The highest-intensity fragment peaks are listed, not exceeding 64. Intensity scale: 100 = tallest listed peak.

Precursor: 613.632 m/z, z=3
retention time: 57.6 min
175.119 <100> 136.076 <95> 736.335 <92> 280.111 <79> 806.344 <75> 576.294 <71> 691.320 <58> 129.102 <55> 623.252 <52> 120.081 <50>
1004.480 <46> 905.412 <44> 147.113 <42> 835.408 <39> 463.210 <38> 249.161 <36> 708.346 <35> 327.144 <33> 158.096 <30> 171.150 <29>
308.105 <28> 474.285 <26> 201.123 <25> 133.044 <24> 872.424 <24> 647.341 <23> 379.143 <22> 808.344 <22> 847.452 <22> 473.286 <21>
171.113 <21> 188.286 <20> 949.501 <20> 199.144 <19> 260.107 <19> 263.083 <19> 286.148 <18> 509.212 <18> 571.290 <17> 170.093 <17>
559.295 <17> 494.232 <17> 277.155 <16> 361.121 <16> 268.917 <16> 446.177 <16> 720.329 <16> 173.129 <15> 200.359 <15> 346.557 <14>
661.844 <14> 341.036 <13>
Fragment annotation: 175.119 is y1 +R; 463.210 is y3 +C(cam)Q; 576.294 is y4 +I; 691.320 is y5 +D; 806.344 is y6 +D; 905.412 is y7 +V; 1004.480 is y8 +V; 509.212 is b4; 623.252 is b5 +N; 736.335 is b6 +L; 835.408 is b7 +V; 286.148 is y2-NH3; 446.177 is y3-NH3; 494.232 is y8-NH3 2+; 708.346 is a6; 171.150 is int(VV-CO); 199.144 is int(VV); 133.044 is imm(C(cam))
Plausible peptides: {"NQHENLVVVDDIC(cam)QR": "99%"}
Molecular formula: C75H123N25O27S | Theoretical neutral mass: 1837.8741 Da | Explained intensity: 46% | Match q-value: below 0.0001 | Protein: Isochorismate synthase MenF (menF, B4EZ43) | Location: 291-305 | Species: Proteus mirabilis

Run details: The study covers Candida albicans and Proteus mirabilis HI4320. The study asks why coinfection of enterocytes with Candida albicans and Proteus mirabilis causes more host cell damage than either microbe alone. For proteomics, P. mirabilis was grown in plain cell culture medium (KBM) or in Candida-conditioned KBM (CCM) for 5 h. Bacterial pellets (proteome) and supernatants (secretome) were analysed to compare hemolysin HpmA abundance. Recorded for this sample: strain: HI4320; medium: KBM cell culture medium; treatment: none (unconditioned medium); time: 5 h. The digest was prepared with trypsin. The instrument used was Q Exactive HF.